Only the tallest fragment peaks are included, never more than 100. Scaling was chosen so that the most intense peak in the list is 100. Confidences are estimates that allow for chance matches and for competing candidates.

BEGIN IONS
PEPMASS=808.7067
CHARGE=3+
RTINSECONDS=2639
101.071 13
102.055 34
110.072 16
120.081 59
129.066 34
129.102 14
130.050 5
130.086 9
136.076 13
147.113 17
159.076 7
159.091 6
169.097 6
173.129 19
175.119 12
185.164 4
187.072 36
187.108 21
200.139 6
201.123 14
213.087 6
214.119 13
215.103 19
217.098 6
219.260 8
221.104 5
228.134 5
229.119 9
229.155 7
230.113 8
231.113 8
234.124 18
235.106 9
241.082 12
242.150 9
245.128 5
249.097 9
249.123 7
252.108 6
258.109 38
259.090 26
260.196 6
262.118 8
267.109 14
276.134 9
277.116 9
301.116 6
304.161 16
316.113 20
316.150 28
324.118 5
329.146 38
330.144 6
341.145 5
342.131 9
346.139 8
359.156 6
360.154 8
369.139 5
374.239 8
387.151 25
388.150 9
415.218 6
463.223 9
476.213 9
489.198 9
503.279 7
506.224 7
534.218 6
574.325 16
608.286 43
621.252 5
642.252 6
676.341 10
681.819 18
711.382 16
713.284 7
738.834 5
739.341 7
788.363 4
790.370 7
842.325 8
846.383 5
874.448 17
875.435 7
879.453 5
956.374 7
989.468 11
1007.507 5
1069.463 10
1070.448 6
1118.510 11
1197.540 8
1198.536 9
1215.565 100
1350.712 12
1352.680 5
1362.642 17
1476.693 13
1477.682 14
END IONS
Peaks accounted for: y1 147.113; y2 260.196; y3 374.239; y4 503.279; y5 574.325; y6 711.382; y7 874.448; y8 989.468; y9 1118.510; y10 1215.565; y10^2+ 608.286; y11 1362.642; y11^2+ 681.819; y12 1476.693; y12^2+ 738.834; y13^2+ 788.363; b2 129.066; b3 258.109; b4 387.151; b5 534.218; b6 621.252; y1-H2O 129.102; y1-NH3 130.086; y10-H2O 1197.540; y10-NH3 1198.536; b4-H2O 369.139; a2 101.071; a3 230.113; a4 359.156; a5 506.224; internal-GE-CO 159.076; internal-SI-CO 173.129; internal-GE 187.072; internal-DV-CO 187.108; internal-NL-CO 200.139; internal-SI 201.123; internal-VN 214.119; internal-DV 215.103; internal-FS-H2O 217.098; internal-NL 228.134; internal-ID 229.119; internal-NF-CO 234.124; internal-FS 235.106; internal-FP 245.128; internal-EF-CO 249.123; internal-NF 262.118; internal-EF 277.116; internal-GEE 316.113; internal-SID 316.150; internal-PED-H2O 324.118; internal-DVN 329.146; internal-PED 342.131; internal-SIDV 415.218; internal-DVNF 476.213; internal-FPED 489.198; internal-PEDYH 642.252; imm E 102.055; imm H 110.072; imm F 120.081; imm Y 136.076; y12^2+ M+1 739.341
Proposed peptide: AGEEFSIDVNFPEDYHAENLK
Probability: 99%
Other candidates: nothing close
Mods: none
Calculated mass: 2423.0917 Da
Bonds covered: 18 of 20
Residues the ladder does not order: A1-G2, I7-D8

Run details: Digestion enzyme: trypsin. Tandem mass spectra were obtained on Q Exactive.